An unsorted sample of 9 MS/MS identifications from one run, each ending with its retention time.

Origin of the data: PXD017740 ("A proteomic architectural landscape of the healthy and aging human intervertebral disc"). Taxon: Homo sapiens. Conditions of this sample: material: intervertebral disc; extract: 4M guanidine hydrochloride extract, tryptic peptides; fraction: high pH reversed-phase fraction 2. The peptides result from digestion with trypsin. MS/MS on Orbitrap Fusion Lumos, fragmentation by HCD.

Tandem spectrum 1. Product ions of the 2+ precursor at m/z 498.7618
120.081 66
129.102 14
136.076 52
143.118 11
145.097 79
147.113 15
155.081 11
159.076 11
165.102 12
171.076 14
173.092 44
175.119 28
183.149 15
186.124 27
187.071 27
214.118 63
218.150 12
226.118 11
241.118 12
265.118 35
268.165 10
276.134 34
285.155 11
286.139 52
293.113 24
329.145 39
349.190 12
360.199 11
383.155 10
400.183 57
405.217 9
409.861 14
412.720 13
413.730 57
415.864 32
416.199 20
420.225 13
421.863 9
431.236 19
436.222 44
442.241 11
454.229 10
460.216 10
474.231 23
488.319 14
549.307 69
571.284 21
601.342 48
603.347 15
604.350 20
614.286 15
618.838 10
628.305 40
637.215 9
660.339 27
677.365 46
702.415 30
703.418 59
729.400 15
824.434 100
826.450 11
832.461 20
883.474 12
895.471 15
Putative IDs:
  TAFQISMAK [99%]
Peak assignments: y1 at 147.113 | y2 at 218.150 | y3 at 349.190 | y4 at 436.222 | y5 at 549.307 | y6 at 677.365 | y7 at 824.434 | y7 2+ at 412.720 | y8 at 895.471 | b2 at 173.092 | y1-H2O at 129.102 | y6-NH3 at 660.339 | b2-H2O at 155.081 | a2 at 145.097 | Imm-F at 120.081
Elution time: 57.7 minutes

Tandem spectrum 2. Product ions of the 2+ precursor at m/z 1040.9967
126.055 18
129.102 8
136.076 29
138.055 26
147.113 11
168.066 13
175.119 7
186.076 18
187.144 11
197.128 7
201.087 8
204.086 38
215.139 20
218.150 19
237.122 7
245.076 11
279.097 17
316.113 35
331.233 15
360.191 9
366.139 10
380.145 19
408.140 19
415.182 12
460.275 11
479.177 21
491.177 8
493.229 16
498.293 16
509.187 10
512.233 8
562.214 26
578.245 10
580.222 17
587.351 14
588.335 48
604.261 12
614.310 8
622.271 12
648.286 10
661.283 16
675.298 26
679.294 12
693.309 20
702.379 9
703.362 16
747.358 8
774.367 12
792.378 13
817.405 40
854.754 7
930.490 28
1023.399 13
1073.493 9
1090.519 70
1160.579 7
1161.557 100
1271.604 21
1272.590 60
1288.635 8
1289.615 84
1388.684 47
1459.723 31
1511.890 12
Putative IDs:
  LTYDEAVQAC(+57.02)LNDGAQ(+0.98)IAK [95%]
Peak assignments: y1 at 147.113 | y2 at 218.150 | y3 at 331.233 | y4 at 460.275 | y6 at 588.335 | y7 at 703.362 | y8 at 817.405 | y9 at 930.490 | y10 at 1090.519 | y11 at 1161.557 | y12 at 1289.615 | y13 at 1388.684 | y14 at 1459.723 | b2 at 215.139 | b4 at 493.229 | b5 at 622.271 | b6 at 693.309 | b7 at 792.378 | y1-H2O at 129.102 | y10-NH3 at 1073.493 | y12-H2O at 1271.604 | y12-NH3 at 1272.590 | b2-H2O at 197.128 | b3-H2O at 360.191 | b5-H2O at 604.261 | b6-H2O at 675.298 | b7-H2O at 774.367 | a2 at 187.144 | internal EA at 201.087 | internal DE at 245.076 | internal YD at 279.097 | internal DEA at 316.113 | internal TYD at 380.145 | internal YDE at 408.140 | internal DEAV at 415.182 | internal YDEA at 479.177 | internal TYDE at 509.187 | Imm-Y at 136.076
Elution time: 104.4 minutes

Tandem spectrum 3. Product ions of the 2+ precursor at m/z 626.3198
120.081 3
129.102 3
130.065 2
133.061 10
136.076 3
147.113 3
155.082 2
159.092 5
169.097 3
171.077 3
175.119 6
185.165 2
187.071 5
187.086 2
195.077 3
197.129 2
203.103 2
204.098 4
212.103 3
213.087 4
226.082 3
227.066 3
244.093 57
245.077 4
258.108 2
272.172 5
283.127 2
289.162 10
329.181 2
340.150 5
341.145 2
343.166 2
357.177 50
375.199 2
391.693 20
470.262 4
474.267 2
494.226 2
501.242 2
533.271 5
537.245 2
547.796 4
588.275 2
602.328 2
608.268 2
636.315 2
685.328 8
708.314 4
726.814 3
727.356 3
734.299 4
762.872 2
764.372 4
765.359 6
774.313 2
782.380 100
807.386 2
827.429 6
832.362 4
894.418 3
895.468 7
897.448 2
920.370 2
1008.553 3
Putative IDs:
  DQLLPPSPN(+0.98)NR [90%]
  DQLLPPSPNN(+0.98)R [5%]
Peak assignments (first sequence): y1 at 175.119 | y2 at 289.162 | y4 at 501.242 | y5 at 588.275 | y6 at 685.328 | y6 2+ at 343.166 | y7 at 782.380 | y7 2+ at 391.693 | y8 at 895.468 | y9 at 1008.553 | b2 at 244.093 | b3 at 357.177 | b4 at 470.262 | y7-H2O at 764.372 | y7-NH3 at 765.359 | b2-H2O at 226.082 | b2-NH3 at 227.066 | b3-NH3 at 340.150 | a3 at 329.181 | internal PN(+0.98) at 213.087 | internal PPSPN(+0.98) at 494.226 | internal PPSPN(+0.98)N at 608.268
Elution time: 55.4 minutes

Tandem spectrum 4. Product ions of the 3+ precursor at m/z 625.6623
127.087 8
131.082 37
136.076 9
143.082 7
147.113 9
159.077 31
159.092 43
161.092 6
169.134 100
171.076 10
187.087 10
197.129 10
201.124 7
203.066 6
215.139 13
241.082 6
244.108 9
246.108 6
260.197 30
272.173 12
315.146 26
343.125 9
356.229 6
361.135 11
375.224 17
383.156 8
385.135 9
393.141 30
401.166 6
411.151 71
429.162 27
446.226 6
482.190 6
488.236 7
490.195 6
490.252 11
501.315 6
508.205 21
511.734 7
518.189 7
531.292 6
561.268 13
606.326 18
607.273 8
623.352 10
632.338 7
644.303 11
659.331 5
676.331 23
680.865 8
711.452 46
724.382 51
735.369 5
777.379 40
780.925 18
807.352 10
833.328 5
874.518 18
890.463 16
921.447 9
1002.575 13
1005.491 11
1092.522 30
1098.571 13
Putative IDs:
  AGWLSDGSVQYPITKPR [99%]
Peak assignments: y2 at 272.173 | y4 at 501.315 | y6 at 711.452 | y6 2+ at 356.229 | y7 at 874.518 | y8 at 1002.575 | y11 2+ at 623.352 | y12 2+ at 680.865 | y13 2+ at 724.382 | y14 2+ at 780.925 | b3 at 315.146 | Imm-Y at 136.076 | Imm-W at 159.092
Elution time: 83.9 minutes

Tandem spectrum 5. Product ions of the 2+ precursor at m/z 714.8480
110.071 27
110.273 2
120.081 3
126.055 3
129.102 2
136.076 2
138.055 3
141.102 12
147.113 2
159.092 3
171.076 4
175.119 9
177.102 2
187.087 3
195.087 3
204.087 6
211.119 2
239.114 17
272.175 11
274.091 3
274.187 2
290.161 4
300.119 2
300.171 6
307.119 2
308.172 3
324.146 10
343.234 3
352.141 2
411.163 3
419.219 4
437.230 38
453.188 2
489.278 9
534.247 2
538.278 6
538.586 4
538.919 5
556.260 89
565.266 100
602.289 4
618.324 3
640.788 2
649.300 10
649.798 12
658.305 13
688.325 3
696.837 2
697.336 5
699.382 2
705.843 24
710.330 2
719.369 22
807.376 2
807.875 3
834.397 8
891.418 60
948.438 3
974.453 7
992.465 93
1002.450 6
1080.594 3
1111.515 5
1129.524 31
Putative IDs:
  LWHTGDTESQVR [99%]
Peak assignments: y1 at 175.119 | y2 at 274.187 | y4 at 489.278 | y5 at 618.324 | y6 at 719.369 | y7 at 834.397 | y8 at 891.418 | y9 at 992.465 | y10 at 1129.524 | y10 2+ at 565.266 | y11 2+ at 658.305 | b2 at 300.171 | b3 at 437.230 | b4 at 538.278 | b6 at 710.330 | y9-H2O at 974.453 | y10-H2O at 1111.515 | y10-H2O 2+ at 556.260 | y11-H2O 2+ at 649.300 | y11-NH3 2+ at 649.798 | b3-H2O at 419.219 | a2 at 272.175 | precursor-H2O 2+ at 705.843 | internal HT-CO at 211.119 | internal HT at 239.114 | internal WH at 324.146 | internal HTGD at 411.163 | Imm-H at 110.071 | Imm-W at 159.092
Elution time: 45.7 minutes

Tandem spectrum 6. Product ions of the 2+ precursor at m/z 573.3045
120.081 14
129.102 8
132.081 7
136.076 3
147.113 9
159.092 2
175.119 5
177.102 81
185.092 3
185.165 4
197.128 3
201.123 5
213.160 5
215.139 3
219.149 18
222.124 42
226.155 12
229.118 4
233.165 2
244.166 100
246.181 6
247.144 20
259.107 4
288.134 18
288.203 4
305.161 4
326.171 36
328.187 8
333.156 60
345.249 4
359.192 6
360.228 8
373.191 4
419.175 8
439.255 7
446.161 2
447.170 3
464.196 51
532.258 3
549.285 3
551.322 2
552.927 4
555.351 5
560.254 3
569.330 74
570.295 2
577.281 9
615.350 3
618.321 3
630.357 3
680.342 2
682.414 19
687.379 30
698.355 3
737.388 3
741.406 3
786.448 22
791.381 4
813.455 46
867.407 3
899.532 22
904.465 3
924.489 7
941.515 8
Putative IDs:
  (+57.02)-FQMIPLDPK [85%]
Peak assignments: y1 at 147.113 | y2 at 244.166 | y3 at 359.192 | y5 at 569.330 | y6 at 682.414 | y7 at 813.455 | y8 at 941.515 | b2 at 333.156 | b3 at 464.196 | b4 at 577.281 | y1-H2O at 129.102 | y2-H2O at 226.155 | y5-H2O at 551.322 | y8-NH3 at 924.489 | b3-NH3 at 447.170 | b4-NH3 at 560.254 | a1 at 177.102 | a2 at 305.161 | a4 at 549.285 | internal LD-CO at 201.123 | internal LD at 229.118 | internal PLD at 326.171 | internal QMI at 373.191 | internal IPLD at 439.255 | Imm-F at 120.081
Elution time: 101.6 minutes

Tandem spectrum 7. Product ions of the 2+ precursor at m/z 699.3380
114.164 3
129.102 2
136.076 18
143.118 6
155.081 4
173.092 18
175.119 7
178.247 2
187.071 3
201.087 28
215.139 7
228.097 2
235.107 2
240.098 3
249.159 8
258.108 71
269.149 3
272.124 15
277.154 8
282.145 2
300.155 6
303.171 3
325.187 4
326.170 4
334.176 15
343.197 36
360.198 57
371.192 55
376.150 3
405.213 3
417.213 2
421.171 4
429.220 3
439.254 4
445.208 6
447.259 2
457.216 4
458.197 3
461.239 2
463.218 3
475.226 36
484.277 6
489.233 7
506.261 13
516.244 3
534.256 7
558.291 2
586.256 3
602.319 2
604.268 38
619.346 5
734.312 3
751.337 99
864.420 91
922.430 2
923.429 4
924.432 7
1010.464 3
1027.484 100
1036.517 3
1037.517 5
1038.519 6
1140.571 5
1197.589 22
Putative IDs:
  AEGLYLFEN(+0.98)GQR [99%]
Peak assignments: y1 at 175.119 | y3 at 360.198 | y4 at 475.226 | y5 at 604.268 | y6 at 751.337 | y7 at 864.420 | y8 at 1027.484 | y9 at 1140.571 | y10 at 1197.589 | b2 at 201.087 | b3 at 258.108 | b4 at 371.192 | b5 at 534.256 | y4-H2O at 457.216 | y4-NH3 at 458.197 | y5-H2O at 586.256 | y6-NH3 at 734.312 | y8-NH3 at 1010.464 | b3-H2O at 240.098 | b5-H2O at 516.244 | a2 at 173.092 | a4 at 343.197 | a5 at 506.261 | internal EG at 187.071 | internal LY-CO at 249.159 | internal LY at 277.154 | internal EGL-H2O at 282.145 | internal EGL at 300.155 | internal GLY at 334.176 | internal GLYL at 447.259 | internal EGLY at 463.218 | Imm-Y at 136.076
Elution time: 98.2 minutes

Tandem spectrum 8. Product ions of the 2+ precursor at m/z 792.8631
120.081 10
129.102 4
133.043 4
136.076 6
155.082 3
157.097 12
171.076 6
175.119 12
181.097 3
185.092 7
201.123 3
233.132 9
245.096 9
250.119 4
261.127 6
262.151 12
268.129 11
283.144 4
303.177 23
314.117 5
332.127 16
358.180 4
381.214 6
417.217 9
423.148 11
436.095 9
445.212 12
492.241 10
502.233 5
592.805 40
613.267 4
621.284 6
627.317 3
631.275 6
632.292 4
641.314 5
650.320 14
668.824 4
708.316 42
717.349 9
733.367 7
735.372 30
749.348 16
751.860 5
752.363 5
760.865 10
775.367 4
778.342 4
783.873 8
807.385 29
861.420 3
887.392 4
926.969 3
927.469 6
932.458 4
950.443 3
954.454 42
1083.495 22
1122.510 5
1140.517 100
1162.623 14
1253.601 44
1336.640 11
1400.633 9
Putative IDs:
  SPM(+15.99)LGEFVSETESR [99%]
Peak assignments: y1 at 175.119 | y2 at 262.151 | y4 at 492.241 | y5 at 621.284 | y6 at 708.316 | y7 at 807.385 | y8 at 954.454 | y9 at 1083.495 | y10 at 1140.517 | y11 at 1253.601 | y12 at 1400.633 | y13 2+ at 749.348 | b2 at 185.092 | b3 at 332.127 | b4 at 445.212 | b5 at 502.233 | b6 at 631.275 | b7 at 778.342 | y10-H2O at 1122.510 | y12-CH4SO at 1336.640 | y13-CH4SO 2+ at 717.349 | b3-CH4SO at 268.129 | b3-H2O at 314.117 | b4-CH4SO at 381.214 | b6-H2O at 613.267 | a2 at 157.097 | a4 at 417.217 | precursor-CH4SO 2+ at 760.865 | internal M(+15.99)L-CO at 233.132 | internal PM(+15.99) at 245.096 | internal M(+15.99)L at 261.127 | internal PM(+15.99)L at 358.180 | Imm-F at 120.081
Elution time: 80.1 minutes

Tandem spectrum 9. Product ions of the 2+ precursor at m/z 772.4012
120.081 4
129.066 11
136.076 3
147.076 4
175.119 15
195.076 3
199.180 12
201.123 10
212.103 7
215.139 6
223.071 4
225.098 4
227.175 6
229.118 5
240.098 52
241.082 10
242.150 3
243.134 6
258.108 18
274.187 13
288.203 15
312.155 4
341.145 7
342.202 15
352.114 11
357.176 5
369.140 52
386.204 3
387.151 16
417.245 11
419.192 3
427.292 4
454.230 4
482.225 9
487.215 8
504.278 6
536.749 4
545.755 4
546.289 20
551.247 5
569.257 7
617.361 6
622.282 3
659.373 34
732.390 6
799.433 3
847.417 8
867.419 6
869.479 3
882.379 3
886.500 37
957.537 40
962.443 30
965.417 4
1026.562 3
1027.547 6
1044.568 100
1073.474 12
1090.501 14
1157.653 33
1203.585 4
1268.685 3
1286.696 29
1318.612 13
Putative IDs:
  EQQ(+0.98)LSANIIEELR [99%]
Peak assignments: y1 at 175.119 | y2 at 288.203 | y3 at 417.245 | y4 at 546.289 | y5 at 659.373 | y7 at 886.500 | y8 at 957.537 | y9 at 1044.568 | y10 at 1157.653 | y11 at 1286.696 | b2 at 258.108 | b3 at 387.151 | y7-NH3 at 869.479 | y9-H2O at 1026.562 | y9-NH3 at 1027.547 | y11-H2O at 1268.685 | b2-H2O at 240.098 | b2-NH3 at 241.082 | b3-H2O at 369.140 | b4-H2O at 482.225 | b5-H2O at 569.257 | b8-H2O at 867.419 | internal II-CO at 199.180 | internal LS at 201.123 | internal Q(+0.98)L-CO at 215.139 | internal II at 227.175 | internal Q(+0.98)L at 243.134 | internal LSAN at 386.204
Elution time: 111.9 minutes